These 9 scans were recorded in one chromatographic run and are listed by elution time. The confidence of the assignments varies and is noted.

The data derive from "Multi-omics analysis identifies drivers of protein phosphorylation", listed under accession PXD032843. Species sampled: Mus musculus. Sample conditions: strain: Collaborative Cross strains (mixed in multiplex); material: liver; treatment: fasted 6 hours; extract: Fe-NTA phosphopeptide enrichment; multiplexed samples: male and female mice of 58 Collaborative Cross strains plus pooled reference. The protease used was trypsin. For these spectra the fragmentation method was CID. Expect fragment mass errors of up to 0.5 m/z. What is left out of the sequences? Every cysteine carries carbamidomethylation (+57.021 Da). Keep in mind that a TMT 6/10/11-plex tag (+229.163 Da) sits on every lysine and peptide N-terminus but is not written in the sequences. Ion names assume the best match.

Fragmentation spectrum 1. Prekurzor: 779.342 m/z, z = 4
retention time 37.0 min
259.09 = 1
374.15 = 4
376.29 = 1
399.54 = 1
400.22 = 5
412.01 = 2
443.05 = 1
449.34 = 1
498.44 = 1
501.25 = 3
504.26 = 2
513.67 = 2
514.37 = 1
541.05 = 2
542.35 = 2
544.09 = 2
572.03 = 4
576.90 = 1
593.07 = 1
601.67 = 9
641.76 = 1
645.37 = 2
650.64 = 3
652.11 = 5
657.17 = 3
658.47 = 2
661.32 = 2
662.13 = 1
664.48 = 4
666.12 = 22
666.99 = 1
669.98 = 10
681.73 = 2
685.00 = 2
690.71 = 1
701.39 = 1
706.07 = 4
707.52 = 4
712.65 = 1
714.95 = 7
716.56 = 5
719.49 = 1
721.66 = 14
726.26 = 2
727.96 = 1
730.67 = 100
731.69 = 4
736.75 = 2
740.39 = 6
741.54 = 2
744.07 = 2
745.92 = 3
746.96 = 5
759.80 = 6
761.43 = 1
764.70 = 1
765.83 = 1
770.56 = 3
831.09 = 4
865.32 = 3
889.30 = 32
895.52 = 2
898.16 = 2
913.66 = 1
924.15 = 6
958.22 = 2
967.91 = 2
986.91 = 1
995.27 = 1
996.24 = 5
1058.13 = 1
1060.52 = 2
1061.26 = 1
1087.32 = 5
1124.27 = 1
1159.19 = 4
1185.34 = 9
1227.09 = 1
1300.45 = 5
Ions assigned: 504.26 (y2), 664.48 (y17³⁺), 831.09 (y13²⁺), 895.52 (y14²⁺), 924.15 (y15²⁺), 996.24 (y17²⁺)
Candidate sequences:
* EQLS[+79.9663]EVEGSGEDDQGDDHSESAQK (fairly confident)
Intensity explained: 6%
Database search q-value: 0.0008
Order taken from the database: E1-E7, G8-S9, D12-A22, Q23-K24

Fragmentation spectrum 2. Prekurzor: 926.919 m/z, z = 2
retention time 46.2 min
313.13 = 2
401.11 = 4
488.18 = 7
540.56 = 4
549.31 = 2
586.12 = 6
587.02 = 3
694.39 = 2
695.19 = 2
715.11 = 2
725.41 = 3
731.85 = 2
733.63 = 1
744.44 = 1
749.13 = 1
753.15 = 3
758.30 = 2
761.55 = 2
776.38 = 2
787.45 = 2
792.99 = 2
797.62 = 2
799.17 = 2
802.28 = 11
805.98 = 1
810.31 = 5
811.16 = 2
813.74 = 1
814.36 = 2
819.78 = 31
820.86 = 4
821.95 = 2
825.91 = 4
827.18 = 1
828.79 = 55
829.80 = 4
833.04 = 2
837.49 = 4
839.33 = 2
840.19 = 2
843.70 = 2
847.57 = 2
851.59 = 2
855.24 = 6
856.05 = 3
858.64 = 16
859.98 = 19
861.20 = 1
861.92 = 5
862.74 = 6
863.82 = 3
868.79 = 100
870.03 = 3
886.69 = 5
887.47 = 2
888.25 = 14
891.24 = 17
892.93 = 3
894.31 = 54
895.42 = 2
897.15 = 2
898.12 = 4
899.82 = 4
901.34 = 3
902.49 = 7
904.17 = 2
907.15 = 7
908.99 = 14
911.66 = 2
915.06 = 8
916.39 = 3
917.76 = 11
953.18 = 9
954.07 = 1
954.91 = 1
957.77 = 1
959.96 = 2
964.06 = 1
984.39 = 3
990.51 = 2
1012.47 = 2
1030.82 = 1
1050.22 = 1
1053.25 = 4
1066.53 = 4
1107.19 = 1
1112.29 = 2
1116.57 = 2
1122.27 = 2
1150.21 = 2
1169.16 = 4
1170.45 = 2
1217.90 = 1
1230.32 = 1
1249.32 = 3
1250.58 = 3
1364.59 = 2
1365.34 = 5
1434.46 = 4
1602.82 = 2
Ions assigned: 401.11 (y3), 488.18 (y4), 586.12 (b4-H3PO4), 715.11 (y6), 753.15 (b5-H3PO4), 802.28 (y7), 840.19 (b6-H3PO4), 917.76 (parent-H2O²⁺), 953.18 (b7-H3PO4), 954.07 (b7-H3PO4 isotope), 984.39 (y9-H2O), 1170.45 (y11-H3PO4), 1249.32 (b9-NH3), 1365.34 (b10), 1434.46 (b11-H2O)
Candidate sequences:
* TSS[+79.9663]VS[+79.9663]SISQVSPER (doubtful)
* TSS[+79.9663]VSS[+79.9663]ISQVSPER (doubtful)
* T[+79.9663]SSVS[+79.9663]SISQVSPER (doubtful)
* TS[+79.9663]SVS[+79.9663]SISQVSPER (doubtful)
Same sequence; the site is what is uncertain.

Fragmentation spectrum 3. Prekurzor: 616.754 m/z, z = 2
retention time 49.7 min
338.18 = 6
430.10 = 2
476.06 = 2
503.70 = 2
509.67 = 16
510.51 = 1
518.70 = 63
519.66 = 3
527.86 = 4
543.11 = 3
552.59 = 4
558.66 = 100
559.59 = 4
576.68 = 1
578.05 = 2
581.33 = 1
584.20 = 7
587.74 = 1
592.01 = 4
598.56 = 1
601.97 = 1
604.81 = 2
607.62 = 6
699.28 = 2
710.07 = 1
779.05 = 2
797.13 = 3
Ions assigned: 338.18 (y2), 430.10 (b2-H3PO4), 543.11 (b3-H3PO4), 592.01 (y4), 607.62 (parent-H2O²⁺), 710.07 (b4-H3PO4), 797.13 (b5-H3PO4)
Candidate sequences:
* MS[+79.9663]IS[+79.9663]SYR (tentative)
* MS[+79.9663]ISS[+79.9663]YR (tentative)
Same sequence; the site is what is uncertain.

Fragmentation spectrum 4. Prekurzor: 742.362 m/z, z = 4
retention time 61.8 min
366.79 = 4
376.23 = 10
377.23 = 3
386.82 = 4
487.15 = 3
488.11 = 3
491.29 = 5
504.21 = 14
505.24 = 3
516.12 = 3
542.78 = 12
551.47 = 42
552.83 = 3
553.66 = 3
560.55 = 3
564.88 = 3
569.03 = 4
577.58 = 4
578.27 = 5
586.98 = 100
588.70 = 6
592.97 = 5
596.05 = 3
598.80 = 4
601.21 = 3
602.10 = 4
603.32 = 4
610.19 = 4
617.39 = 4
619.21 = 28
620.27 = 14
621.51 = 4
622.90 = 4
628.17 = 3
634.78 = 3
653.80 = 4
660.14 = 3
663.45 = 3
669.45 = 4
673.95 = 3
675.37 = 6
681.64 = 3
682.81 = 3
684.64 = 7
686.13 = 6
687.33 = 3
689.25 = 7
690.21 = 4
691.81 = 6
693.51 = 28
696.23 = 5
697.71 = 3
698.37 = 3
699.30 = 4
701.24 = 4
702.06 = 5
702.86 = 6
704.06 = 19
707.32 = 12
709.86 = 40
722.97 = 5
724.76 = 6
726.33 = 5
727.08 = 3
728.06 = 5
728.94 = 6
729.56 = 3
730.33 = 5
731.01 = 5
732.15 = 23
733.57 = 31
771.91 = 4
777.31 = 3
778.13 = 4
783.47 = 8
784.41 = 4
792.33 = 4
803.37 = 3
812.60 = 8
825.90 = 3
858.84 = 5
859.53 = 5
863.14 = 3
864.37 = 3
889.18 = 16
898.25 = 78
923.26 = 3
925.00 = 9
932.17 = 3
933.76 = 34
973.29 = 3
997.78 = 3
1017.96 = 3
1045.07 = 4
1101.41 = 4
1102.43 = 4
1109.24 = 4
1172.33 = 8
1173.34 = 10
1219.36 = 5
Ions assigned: 376.23 (y1), 377.23 (y1 isotope), 504.21 (y2), 505.24 (y2 isotope), 516.12 (b4), 586.98 (b5), 619.21 (y3), 620.27 (y3 isotope), 732.15 (y4), 889.18 (y14-H2O²⁺ or y14-NH3²⁺), 898.25 (y14²⁺), 933.76 (y15²⁺), 973.29 (b9), 1101.41 (b10), 1172.33 (b11)
Candidate sequences:
* AAGSAQGSNQAPNS[+79.9663]PSEGNSLLDQK (leaning)
* AAGSAQGSNQAPNSPS[+79.9663]EGNSLLDQK (doubtful)
* AAGSAQGSNQAPNSPSEGNS[+79.9663]LLDQK (doubtful)
Same sequence; the site is what is uncertain.

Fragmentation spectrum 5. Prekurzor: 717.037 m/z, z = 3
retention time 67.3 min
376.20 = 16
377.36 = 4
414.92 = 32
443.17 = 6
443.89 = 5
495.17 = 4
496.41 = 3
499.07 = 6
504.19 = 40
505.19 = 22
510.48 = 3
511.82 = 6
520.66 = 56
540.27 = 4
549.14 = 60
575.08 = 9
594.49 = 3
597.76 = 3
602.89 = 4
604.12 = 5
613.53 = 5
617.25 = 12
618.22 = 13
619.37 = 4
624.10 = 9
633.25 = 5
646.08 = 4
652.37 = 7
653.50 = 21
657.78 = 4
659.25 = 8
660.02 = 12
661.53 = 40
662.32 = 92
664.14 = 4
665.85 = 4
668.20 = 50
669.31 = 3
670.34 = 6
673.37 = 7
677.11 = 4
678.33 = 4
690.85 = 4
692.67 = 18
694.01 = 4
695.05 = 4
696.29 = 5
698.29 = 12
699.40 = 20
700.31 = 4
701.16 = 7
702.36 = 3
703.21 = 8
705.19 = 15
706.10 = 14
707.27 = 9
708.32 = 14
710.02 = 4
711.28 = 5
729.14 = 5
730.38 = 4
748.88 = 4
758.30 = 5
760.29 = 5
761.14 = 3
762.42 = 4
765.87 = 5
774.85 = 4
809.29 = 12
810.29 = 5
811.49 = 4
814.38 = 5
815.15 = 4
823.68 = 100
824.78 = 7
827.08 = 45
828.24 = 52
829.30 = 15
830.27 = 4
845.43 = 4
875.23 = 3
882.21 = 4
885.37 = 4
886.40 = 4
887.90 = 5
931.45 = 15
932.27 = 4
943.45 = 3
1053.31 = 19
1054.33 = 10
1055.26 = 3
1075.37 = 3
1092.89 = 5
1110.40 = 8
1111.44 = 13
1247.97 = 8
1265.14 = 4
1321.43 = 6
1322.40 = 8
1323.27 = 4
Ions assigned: 376.20 (y1), 377.36 (y1 isotope), 414.92 (y5²⁺), 504.19 (y2), 520.66 (y8²⁺), 549.14 (y9²⁺), 617.25 (y3), 662.32 (y11²⁺), 698.29 (b4), 809.29 (b5-H2O), 810.29 (b5-H2O isotope), 823.68 (b14²⁺), 827.08 (b5), 828.24 (y5), 829.30 (y5 isotope), 885.37 (y6), 1053.31 (b7), 1054.33 (b7 isotope), 1110.40 (b8), 1321.43 (b11)
Candidate sequences:
* SS[+79.9663]ITEPEGPGGPNIQK (leaning)
* S[+79.9663]SITEPEGPGGPNIQK (doubtful)
Same sequence; the site is what is uncertain.

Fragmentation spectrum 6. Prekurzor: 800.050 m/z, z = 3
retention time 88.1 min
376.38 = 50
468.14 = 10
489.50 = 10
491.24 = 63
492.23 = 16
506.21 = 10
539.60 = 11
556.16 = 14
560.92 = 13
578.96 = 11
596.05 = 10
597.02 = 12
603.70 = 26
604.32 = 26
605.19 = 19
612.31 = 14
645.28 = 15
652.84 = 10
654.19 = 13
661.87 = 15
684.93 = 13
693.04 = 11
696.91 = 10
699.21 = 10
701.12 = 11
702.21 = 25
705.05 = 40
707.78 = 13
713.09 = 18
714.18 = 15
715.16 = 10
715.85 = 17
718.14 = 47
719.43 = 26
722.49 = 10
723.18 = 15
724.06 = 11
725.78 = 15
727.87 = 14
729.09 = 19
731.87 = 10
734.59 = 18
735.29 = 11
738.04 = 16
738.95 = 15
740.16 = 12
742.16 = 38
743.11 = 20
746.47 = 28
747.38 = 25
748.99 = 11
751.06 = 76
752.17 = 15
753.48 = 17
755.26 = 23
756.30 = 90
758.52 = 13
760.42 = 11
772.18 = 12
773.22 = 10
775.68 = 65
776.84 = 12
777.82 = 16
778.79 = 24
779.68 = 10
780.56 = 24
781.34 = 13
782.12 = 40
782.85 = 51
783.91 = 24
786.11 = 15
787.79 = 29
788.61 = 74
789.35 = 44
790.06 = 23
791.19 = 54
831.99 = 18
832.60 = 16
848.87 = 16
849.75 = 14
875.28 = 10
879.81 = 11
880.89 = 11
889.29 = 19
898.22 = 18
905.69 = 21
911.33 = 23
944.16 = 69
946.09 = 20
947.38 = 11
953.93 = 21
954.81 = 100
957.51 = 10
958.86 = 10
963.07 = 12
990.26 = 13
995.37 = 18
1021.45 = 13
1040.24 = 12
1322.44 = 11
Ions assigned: 376.38 (y1), 491.24 (y2), 492.23 (y2 isotope), 506.21 (b2), 597.02 (y10²⁺), 604.32 (y3), 612.31 (b9-H3PO4²⁺), 705.05 (b10²⁺), 718.14 (y4), 756.30 (b13-H3PO4²⁺), 789.35 (y5), 848.87 (b15-H3PO4²⁺), 954.81 (b16²⁺), 963.07 (b17-H3PO4²⁺), 1021.45 (b6)
Candidate sequences:
* IYSFNS[+79.9663]ANDSGGSANLDK (tentative)
* IYS[+79.9663]FNSANDSGGSANLDK (doubtful)
Same sequence; the site is what is uncertain.

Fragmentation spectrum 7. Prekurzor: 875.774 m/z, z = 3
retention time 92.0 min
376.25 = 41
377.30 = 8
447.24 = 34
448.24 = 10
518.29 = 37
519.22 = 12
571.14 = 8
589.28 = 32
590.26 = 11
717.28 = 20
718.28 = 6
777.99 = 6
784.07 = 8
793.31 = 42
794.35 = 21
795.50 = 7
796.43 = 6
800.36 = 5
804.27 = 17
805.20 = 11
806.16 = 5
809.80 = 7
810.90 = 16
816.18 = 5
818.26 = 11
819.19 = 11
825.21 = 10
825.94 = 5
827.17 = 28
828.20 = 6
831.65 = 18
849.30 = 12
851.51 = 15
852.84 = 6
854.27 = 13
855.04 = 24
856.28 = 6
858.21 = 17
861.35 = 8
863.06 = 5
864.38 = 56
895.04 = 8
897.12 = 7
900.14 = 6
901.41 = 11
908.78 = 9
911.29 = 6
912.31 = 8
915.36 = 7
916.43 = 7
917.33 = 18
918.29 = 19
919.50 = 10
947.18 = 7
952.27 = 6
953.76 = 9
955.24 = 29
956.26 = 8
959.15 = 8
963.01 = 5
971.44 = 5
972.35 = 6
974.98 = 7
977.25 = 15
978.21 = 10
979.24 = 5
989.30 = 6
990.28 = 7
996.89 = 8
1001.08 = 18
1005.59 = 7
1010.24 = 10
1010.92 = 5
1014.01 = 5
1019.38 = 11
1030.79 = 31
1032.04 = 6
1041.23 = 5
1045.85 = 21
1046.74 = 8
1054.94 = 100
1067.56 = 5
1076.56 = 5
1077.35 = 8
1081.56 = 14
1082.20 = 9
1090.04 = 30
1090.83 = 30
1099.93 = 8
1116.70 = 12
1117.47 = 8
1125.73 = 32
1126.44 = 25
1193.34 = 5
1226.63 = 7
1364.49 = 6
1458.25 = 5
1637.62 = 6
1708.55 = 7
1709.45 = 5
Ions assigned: 376.25 (y1), 377.30 (y1 isotope), 447.24 (y2), 448.24 (y2 isotope), 518.29 (y3), 519.22 (y3 isotope), 589.28 (y4), 590.26 (y4 isotope), 717.28 (y5), 718.28 (y5 isotope), 793.31 (b5), 794.35 (b5 isotope), 804.27 (y6), 805.20 (y6 isotope), 809.80 (b14-H2O²⁺), 819.19 (b14²⁺), 825.21 (y15²⁺), 854.27 (b15²⁺), 901.41 (y7-NH3), 911.29 (b16²⁺), 917.33 (y17²⁺), 918.29 (y7), 955.24 (b17²⁺), 971.44 (y8-H2O), 972.35 (y8-NH3), 977.25 (b7), 978.21 (b7 isotope), 1005.59 (b19-H3PO4²⁺), 1019.38 (b18²⁺), 1054.94 (b19²⁺), 1076.56 (b21-H3PO4²⁺), 1090.04 (b20²⁺), 1099.93 (y21-H3PO4²⁺), 1116.70 (b21-H2O²⁺), 1125.73 (b21²⁺)
Candidate sequences:
* VSS[+79.9663]PLPSPSAMSDAANSQAAAK (leaning)
* VS[+79.9663]SPLPSPSAMSDAANSQAAAK (doubtful)
Same sequence; the site is what is uncertain.

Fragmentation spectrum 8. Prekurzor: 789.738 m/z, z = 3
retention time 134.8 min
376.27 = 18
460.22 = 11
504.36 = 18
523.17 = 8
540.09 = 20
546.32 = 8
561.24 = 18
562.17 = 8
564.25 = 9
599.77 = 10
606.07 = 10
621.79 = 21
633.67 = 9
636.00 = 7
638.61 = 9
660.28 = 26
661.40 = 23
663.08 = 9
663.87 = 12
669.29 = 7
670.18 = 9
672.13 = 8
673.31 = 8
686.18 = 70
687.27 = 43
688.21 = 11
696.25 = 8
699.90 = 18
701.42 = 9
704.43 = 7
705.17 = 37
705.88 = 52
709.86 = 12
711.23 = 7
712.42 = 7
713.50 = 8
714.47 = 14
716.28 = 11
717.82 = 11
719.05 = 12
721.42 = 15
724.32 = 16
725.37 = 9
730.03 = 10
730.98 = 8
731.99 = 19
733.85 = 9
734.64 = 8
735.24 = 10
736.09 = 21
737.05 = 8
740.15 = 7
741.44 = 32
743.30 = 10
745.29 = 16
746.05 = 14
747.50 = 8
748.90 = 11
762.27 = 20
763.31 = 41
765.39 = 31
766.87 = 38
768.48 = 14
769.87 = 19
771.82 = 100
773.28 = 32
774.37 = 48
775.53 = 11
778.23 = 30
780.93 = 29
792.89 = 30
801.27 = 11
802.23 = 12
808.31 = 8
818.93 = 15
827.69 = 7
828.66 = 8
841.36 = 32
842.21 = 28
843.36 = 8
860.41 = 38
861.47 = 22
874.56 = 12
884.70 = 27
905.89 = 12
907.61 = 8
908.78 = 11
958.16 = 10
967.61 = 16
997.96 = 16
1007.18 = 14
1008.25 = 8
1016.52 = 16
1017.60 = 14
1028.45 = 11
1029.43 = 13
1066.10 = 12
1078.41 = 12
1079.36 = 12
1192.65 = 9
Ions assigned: 460.22 (y4), 561.24 (b3), 562.17 (b3 isotope), 660.28 (b4), 669.29 (y6-NH3), 670.18 (y11²⁺), 686.18 (y6), 705.88 (y12²⁺), 773.28 (b5), 801.27 (y7), 841.36 (b13²⁺), 860.41 (b6), 861.47 (b6 isotope), 1028.45 (b8)
Candidate sequences:
* AFIVLSPAYAS[+79.9663]HDPEALTR (fairly confident)
Intensity explained: 20%
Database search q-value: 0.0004
Order taken from the database: A1-I3, Y9-H12, P14-E15, A16-R19

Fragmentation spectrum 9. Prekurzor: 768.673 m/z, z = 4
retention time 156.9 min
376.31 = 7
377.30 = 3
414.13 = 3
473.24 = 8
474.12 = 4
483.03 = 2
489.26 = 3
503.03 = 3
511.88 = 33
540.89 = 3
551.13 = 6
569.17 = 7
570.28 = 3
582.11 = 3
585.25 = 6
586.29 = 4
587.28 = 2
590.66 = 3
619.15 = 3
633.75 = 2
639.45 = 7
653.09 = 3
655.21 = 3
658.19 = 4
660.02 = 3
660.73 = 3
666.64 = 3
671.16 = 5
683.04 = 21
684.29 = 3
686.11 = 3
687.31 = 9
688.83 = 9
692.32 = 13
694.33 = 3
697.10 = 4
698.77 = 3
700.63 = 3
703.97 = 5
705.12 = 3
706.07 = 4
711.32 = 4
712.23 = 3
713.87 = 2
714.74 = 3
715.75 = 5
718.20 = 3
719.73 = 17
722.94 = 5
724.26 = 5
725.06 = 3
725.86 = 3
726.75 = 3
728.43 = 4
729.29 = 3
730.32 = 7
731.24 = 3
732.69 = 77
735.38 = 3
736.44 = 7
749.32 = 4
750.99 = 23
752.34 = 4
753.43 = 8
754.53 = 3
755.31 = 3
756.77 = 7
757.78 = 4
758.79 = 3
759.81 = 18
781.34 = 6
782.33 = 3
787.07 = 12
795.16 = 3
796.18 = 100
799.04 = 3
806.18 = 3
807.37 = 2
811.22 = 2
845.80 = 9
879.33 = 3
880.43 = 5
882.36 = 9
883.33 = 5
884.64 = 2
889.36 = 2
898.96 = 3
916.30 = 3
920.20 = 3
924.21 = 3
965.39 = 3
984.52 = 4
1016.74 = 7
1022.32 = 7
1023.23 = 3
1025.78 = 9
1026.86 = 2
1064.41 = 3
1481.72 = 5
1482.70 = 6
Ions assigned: 414.13 (y6-H3PO4²⁺), 489.26 (y2), 511.88 (y7²⁺), 585.25 (b3), 687.31 (y4), 732.69 (b12-H2O²⁺), 753.43 (a5), 781.34 (b5), 782.33 (b5 isotope), 796.18 (y13²⁺), 845.80 (y14²⁺), 882.36 (b6), 883.33 (b6 isotope), 1022.32 (y7), 1023.23 (y7 isotope), 1025.78 (b18²⁺), 1481.72 (b12)
Candidate sequences:
* IEIPVTPTSQSVPSSPSIPGT[+79.9663]PTLK (fairly confident)
Intensity explained: 43%
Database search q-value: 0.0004
Order taken from the database: I1-I3, P4-V5, P7-S11, P13-I18, P19-T21, P22-T23, L24-K25